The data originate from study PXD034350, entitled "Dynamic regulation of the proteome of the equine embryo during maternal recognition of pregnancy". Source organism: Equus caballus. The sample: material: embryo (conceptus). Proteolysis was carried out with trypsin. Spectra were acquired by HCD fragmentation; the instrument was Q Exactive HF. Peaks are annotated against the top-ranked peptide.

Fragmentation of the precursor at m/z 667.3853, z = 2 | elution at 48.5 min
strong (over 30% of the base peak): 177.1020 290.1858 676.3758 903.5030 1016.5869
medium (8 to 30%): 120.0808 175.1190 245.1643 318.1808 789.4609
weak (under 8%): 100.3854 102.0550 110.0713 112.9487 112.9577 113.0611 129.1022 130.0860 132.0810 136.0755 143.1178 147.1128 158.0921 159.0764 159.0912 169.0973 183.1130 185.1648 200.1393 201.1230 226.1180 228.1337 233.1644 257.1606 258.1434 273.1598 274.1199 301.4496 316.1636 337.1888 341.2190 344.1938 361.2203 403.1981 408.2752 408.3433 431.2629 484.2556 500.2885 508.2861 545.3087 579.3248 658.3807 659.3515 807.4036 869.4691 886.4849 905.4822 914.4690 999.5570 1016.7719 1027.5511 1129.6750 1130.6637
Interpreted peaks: 175.12 y1, 361.22 y3, 508.29 y4, 579.32 y5, 676.38 y6, 789.46 y7, 903.50 y8, 1016.59 y9, 1129.68 y10, 318.18 b2, 431.26 b3, 545.31 b4, 158.09 y1-NH3, 257.16 y2-NH3, 344.19 y3-NH3, 659.35 y6-NH3, 886.48 y8-NH3, 999.56 y9-NH3, 500.29 y9-NH3++, 177.10 a1, 290.19 a2, 169.10 int. PA, 200.14 int. LN-CO, 228.13 int. LN, 316.16 int. PAF, 341.22 int. ILN, 403.20 int. PAFS, 120.08 Imm-F
Top candidate: (+57.02)-FILNLPAFSVR
ID confidence: 85%
Also possible: another sequence or form, probability 15%
Mods: carbamidomethylation on the N-terminus
Molecular formula: C64H100N16O15
Calculated monoisotopic mass: 1332.7554 Da
Error: +0.5 ppm
Bonds covered: 9 of 10
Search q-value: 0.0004
Protein match: Proteasome subunit beta (PSMB2, F6WL01)
Location: 171-181